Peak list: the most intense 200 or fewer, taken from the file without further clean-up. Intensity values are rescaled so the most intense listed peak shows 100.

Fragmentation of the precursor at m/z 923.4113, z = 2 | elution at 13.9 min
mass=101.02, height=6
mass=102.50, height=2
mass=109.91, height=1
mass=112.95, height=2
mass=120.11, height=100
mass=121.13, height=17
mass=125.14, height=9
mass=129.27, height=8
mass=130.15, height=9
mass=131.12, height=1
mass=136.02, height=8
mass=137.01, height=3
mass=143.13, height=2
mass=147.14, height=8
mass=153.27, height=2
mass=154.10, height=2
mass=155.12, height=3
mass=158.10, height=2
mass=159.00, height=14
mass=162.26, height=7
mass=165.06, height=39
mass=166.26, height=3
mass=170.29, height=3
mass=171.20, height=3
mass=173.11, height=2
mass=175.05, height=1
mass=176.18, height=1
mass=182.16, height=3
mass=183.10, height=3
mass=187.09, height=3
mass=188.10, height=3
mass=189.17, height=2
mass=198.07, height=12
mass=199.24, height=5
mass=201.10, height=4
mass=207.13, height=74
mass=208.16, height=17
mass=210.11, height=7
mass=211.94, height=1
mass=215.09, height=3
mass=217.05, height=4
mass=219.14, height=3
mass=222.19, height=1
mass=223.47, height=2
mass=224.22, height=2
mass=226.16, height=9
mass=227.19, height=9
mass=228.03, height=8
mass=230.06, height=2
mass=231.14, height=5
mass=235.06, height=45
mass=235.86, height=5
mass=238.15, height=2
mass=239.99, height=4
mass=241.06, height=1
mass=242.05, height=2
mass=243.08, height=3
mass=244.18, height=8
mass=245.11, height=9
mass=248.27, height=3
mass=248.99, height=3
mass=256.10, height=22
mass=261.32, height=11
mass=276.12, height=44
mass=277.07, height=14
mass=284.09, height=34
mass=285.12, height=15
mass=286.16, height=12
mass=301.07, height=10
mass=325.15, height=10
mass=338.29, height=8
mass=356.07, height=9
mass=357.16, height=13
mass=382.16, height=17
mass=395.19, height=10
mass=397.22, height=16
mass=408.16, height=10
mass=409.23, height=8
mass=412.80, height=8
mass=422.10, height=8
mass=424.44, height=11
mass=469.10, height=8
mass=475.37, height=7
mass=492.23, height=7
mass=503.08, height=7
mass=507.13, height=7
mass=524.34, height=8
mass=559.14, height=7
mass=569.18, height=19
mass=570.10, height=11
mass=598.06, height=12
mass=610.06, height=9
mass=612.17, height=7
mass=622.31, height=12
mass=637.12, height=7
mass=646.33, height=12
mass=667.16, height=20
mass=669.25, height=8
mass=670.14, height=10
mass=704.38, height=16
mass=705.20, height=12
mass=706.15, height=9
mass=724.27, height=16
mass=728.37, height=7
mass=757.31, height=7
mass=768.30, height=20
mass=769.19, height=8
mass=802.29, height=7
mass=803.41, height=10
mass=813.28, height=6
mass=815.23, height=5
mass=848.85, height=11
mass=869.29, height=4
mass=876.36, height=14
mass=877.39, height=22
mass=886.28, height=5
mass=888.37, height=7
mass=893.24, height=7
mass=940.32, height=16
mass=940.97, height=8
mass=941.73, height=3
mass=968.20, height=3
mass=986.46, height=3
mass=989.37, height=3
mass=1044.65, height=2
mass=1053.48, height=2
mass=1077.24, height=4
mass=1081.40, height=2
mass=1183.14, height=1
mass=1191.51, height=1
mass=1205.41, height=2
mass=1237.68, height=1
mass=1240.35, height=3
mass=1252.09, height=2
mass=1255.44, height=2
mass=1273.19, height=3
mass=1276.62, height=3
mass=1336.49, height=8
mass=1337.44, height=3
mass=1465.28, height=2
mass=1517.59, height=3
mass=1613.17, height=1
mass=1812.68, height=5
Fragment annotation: 120.11: F immonium, 147.14: y1, 159.00: W immonium, 207.13: a2, 217.05: b2-18, 235.06: b2, 243.08: y2-18, 244.18: y2-17, 261.32: y2, 382.16: b3, 408.16: y3, 492.23: b4-18, 667.16: y6, 768.30: y7, 769.19: y7 M+1, 888.37: b7-18, 940.32: y9, 1336.49: y12, 1337.44: y12 M+1
Peptide candidates:
#1 SFFQPWLGDTGSDM(ox)NK (99%)
PTMs: oxidation on M14; Molecular formula: C82H116N20O27S; Explained intensity: 30%; Bonds covered: 9 of 15; Stretches of unproven order: S1-F2, P5-L7, G8-D9, G11-D13

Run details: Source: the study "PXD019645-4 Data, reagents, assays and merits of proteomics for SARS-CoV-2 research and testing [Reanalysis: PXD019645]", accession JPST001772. The peptides result from digestion with trypsin. The spectra were recorded on Orbitrap Fusion Lumos. Fragment tolerance: 0.5 m/z.